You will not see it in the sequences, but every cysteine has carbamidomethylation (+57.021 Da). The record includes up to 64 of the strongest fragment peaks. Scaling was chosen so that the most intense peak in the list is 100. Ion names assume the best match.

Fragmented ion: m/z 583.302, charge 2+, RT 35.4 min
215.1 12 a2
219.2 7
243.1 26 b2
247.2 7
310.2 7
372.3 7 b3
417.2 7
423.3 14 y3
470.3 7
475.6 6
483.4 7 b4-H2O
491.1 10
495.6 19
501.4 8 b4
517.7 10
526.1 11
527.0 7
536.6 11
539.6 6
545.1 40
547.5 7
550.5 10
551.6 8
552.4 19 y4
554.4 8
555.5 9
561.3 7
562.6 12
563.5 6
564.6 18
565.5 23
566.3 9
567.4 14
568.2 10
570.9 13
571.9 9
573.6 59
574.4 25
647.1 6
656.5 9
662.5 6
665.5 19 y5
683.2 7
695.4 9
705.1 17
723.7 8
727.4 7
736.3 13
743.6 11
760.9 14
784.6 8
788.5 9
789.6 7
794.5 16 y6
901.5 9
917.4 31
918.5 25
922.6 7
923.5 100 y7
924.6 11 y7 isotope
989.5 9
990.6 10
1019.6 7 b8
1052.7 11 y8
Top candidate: LEQ(+0.98)ELEYLK (99%)
Calculated mass: 1164.5914 Da; Intensity explained: 29%; Cleavages seen: 7 of 8; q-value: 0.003; Source protein: Transcription elongation factor GreA (greA, P80240); Location: 17-25; Protein's organism: Bacillus subtilis

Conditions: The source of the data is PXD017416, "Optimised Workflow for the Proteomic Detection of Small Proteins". Taxonomy: Bacillus subtilis subsp. subtilis str. 168. Conditions of this sample: strain: 168 trp+; material: cells (intracellular proteins); extract: Lys-C digest; method: LTQ Orbitrap Elite, CID. Fragmentation type: CID. Fragment tolerance: 0.5 m/z.